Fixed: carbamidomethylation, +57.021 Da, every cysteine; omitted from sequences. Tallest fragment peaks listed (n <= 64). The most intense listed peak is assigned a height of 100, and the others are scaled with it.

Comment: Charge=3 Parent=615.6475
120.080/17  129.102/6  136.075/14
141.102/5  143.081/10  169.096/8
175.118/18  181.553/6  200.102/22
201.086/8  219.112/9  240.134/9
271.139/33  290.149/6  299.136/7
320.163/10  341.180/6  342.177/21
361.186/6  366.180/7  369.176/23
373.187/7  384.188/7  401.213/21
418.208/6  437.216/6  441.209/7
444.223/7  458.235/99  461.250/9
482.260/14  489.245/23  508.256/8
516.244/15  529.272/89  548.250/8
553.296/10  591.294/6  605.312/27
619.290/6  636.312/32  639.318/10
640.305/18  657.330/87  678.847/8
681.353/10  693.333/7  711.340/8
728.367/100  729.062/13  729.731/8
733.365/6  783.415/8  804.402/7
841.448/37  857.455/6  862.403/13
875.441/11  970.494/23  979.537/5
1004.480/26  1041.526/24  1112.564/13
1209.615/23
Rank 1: AAQAFFPAAELAQAGPER
ID confidence: firm, 99%
Close rivals: none
PTMs: none
Elemental formula: C83H125N23O25
Monoisotopic mass: 1843.9217 Da
Precursor error: -0.6 ppm
Share of listed intensity explained: 84%
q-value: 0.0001
Order not fixed by the main ion series: P16-E17
Assigned peaks: imm F = 120.080 | int PA-CO = 141.102 | b2 = 143.081 | int PA = 169.096 | y1 = 175.118 | int AQ = 200.102 | int AE = 201.086 | int AF = 219.112 | int PAA = 240.134 | b3 = 271.139 | y6-H2O 2+ = 320.163 | b4 = 342.177 | int AFF = 366.180 | int PAAE = 369.176 | y3-NH3 = 384.188 | y3 = 401.213 | int AQAF = 418.208 | y4-NH3 = 441.209 | y4 = 458.235 | a5 = 461.250 | int PAAEL = 482.260 | b5 = 489.245 | y5 = 529.272 | int PAAELA = 553.296 | y12 2+ = 605.312 | b6-NH3 = 619.290 | b6 = 636.312 | y6-H2O = 639.318 | y6-NH3 = 640.305 | y6 = 657.330 | y13 2+ = 678.847 | y7-NH3 = 711.340 | y7 = 728.367 | b7 = 733.365 | b8 = 804.402 | y8 = 841.448 | b9 = 875.441 | y9 = 970.494 | b10 = 1004.480 | y10 = 1041.526 | y11 = 1112.564 | y12 = 1209.615

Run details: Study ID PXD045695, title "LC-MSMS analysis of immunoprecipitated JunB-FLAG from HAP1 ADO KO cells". Sample from Homo sapiens. Recorded for this sample: strain: HAP1; material: cells; genotype: ADO knockout, transfected with JUNB-FLAG plasmid; health: chronic myelogenous leukemia derived cell line; treatment: non-targeting control siRNA; dose: 25 nM siRNA; medium: IMDM; extract: JUNB-FLAG immunoprecipitation (Flag-Trap), Arg-C digest. Mass spectrometer: Orbitrap Eclipse. Fragmentation method: HCD.